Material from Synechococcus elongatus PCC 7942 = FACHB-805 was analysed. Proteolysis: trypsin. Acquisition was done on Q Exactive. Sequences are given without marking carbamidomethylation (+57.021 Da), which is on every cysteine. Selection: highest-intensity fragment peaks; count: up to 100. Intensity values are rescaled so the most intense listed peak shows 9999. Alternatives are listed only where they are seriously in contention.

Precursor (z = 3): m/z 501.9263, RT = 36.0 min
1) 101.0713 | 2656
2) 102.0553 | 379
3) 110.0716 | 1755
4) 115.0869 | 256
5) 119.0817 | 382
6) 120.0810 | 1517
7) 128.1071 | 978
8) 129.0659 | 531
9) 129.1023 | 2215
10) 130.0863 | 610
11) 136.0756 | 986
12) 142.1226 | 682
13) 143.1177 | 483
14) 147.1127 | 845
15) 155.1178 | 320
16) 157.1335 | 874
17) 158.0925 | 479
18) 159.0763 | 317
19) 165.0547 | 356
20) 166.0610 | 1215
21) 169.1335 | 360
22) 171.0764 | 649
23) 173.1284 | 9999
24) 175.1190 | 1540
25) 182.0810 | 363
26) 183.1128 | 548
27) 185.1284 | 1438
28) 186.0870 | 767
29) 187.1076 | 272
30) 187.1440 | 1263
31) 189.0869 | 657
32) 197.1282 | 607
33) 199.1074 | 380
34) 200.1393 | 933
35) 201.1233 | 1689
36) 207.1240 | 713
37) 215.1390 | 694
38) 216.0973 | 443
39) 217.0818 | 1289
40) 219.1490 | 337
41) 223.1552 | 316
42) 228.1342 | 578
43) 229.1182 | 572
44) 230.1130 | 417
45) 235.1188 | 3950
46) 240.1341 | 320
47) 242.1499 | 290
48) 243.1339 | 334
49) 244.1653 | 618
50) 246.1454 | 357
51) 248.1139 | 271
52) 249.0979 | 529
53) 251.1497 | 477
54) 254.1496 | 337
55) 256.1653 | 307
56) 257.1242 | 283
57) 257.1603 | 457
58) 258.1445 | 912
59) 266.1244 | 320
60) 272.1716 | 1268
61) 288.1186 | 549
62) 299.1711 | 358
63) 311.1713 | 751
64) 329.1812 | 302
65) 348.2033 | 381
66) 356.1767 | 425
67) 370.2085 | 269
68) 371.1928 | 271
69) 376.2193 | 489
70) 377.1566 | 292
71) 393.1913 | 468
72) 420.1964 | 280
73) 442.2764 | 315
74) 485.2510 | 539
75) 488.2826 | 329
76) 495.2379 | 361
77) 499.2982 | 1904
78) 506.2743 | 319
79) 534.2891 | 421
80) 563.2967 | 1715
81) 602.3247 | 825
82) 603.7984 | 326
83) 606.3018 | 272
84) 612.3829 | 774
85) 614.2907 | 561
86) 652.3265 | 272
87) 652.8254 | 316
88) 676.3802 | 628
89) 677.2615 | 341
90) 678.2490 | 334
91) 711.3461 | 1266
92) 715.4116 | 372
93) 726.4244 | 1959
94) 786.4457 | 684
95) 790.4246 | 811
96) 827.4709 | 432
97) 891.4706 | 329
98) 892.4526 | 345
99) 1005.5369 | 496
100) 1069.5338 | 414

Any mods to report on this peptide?
Yes, oxidation on M6.

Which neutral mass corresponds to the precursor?
M = (m/z − 1.00728) × 3 = 1502.757 Da.

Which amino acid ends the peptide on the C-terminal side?
Lysine, i.e. K.

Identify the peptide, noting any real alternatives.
{"TVPHLM[Oxidation]FQSATQK": 0.99}

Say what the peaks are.
101.07 = immonium Q; 110.07 = immonium H; 120.08 = immonium F; 129.10 = y1-H2O; 130.09 = y1-NH3; 147.11 = y1; 173.13 = a2; 183.11 = b2-H2O; 201.12 = b2; 257.16 = y2-H2O; 258.14 = y2-NH3; 348.20 = int. PHL; 376.22 = y3; 495.24 = int. PHLM[Oxidation]; 534.29 = y5; 603.80 = y10++; 606.30 = b11-H2O++; 652.33 = y11++; 652.83 = y11++ isotope; 892.45 = y8-CH4SO; 1005.54 = y9-CH4SO; 1069.53 = y9

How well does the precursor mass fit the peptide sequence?
From the calculated m/z, 501.9257, an error of +1.3 ppm follows.

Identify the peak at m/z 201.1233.
The ion b2 accounts for m/z 201.1233: the first 2 residues (TV), charge 1+.

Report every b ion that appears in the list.
b2.

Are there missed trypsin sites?
The peptide contains none.